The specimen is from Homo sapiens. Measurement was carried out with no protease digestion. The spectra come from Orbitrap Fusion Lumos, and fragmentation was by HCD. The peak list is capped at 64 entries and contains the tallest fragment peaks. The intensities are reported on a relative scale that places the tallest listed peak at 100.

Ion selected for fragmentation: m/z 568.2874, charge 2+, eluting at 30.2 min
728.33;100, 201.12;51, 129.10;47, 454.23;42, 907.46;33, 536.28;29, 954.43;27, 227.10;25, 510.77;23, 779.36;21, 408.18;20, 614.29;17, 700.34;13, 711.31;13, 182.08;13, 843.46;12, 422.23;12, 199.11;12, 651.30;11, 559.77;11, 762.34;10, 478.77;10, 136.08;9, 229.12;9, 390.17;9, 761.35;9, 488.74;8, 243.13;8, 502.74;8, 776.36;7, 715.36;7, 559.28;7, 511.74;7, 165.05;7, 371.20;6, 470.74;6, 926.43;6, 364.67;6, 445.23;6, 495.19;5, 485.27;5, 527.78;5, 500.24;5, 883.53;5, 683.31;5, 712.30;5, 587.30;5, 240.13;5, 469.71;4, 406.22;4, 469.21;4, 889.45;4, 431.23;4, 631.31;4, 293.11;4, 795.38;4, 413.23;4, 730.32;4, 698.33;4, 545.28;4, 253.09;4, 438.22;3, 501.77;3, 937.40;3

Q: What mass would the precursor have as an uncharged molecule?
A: Applying (m/z − 1.00728) × 2 yields 1134.560 Da.

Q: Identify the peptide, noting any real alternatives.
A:
  DIKQKDM[Oxidation]EL (firm)

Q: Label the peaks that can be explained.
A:
a2 201.12
b2 229.12
y2-H2O 243.13
y3-H2O 390.17
y3 408.18
y7-CH4SO^2 422.23
b7^2 438.22
y7-H2O^2 445.23
y7^2 454.23
y8-CH4SO^2 478.77
b4 485.27
y8-H2O^2 501.77
b8^2 502.74
y8^2 510.77
precursor-H2O^2 559.28
precursor-NH3^2 559.77
y5-CH4SO 587.30
y5 651.30
y6-CH4SO 715.36
y6-H2O 761.35
y6-NH3 762.34
y6 779.36
y7-CH4SO 843.46
y7-H2O 889.45
y7 907.46
Likely also present: RVDENNPEY, charge 2, m/z 568.25; its peaks: y1 182.08, b3 371.20, b5 614.29, b6 728.33, b8 954.43